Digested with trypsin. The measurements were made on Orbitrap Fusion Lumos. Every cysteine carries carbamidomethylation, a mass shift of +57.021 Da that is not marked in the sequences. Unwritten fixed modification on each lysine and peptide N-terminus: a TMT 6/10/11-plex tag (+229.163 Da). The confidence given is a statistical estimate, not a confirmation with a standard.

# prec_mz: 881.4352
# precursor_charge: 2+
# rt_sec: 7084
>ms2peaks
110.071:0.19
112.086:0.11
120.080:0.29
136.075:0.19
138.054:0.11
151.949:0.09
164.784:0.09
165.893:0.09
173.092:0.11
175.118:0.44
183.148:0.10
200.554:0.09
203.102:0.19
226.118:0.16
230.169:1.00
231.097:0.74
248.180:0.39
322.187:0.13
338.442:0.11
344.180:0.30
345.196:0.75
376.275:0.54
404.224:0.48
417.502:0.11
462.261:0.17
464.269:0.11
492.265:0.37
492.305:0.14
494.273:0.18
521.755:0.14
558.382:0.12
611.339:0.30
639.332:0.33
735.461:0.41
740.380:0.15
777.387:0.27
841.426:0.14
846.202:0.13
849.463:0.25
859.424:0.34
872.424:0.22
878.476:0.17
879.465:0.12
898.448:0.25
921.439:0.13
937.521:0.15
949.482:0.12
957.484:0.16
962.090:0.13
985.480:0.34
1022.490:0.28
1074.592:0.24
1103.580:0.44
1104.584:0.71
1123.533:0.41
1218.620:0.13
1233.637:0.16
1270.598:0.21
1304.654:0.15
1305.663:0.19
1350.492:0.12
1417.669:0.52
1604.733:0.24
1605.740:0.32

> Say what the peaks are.
175.118 = y1, 322.187 = y2, 494.273 = y4, 777.387 = y7, 921.439 = y9, 1022.490 = y10, 1123.533 = y11, 1270.598 = y12, 1417.669 = y13, 345.196 = b1, 492.265 = b2, 639.332 = b3, 740.380 = b4, 841.426 = b5, 898.448 = b6, 985.480 = b7, 464.269 = a2, 611.339 = a3, 957.484 = a7, 872.424 = precursor-H2O++, 112.086 = imm. R-NH3, 120.080 = imm. F, 230.169 = intact tag

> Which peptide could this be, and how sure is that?
DFFTTGSPGETAFR
Estimated confidence: 99%

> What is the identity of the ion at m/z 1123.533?
m/z: 1123.533 | Ion: y11 | Description: the last 11 residues (TTGSPGETAFR), charge 1+